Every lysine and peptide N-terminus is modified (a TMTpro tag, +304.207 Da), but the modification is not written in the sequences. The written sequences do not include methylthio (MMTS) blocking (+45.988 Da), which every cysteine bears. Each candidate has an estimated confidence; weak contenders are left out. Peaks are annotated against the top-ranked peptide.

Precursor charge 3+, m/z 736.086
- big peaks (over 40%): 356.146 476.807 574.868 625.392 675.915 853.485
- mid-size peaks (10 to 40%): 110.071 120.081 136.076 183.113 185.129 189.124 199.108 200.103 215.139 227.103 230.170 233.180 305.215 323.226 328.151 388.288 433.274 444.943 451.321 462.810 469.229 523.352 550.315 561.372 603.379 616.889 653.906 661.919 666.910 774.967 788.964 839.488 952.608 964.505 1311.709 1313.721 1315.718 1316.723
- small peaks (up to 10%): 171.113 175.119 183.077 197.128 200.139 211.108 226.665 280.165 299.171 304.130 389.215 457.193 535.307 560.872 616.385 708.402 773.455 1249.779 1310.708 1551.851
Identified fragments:
| m/z | ion |
|---|---|
| 189.12 | y2 |
| 433.27 | b1 |
| 952.61 | b3 |
| 476.81 | b3++ |
| 574.87 | b5++ |
| 1249.78 | b6 |
| 625.39 | b6++ |
| 675.92 | b7++ |
| 788.96 | b9++ |
| 853.49 | b10++ |
| 171.11 | y2-H2O |
| 299.17 | y3-H2O |
| 616.39 | b6-H2O++ |
| 666.91 | b7-H2O++ |
| 185.13 | internal IA |
| 197.13 | internal PV |
| 199.11 | internal TP |
| 200.10 | internal AQ |
| 227.10 | internal PE |
| 328.15 | internal TPE |
| 356.15 | internal PEE |
| 457.19 | internal TPEE |
| 469.23 | internal PEEI |
| 305.22 | tag ion |
| 616.89 | b6-H2O++ 13C |
Sequence: QSKPVTTPEEIAQVA
Certainty: very strong, 99%
Modifications: only the fixed ones
Elemental formula: C85[13C]14H166N20[15N]4O31
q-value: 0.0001
From protein: 60 kDa heat shock protein, mitochondrial (HSPD1, P10809)
Organism: Homo sapiens
Measured neutral mass: 2205.236 Da
Order taken from the database: S2-K3, P4-V5, P8-E9, I11-Q13, V14-A15

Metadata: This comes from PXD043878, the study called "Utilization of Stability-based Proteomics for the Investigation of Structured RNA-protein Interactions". The sample under study is from Homo sapiens. Conditions of this sample: strain: LNCaP; material: nuclear lysate. Cleavage enzyme: trypsin. Instrument: Orbitrap Exploris 480 (fragmentation by HCD).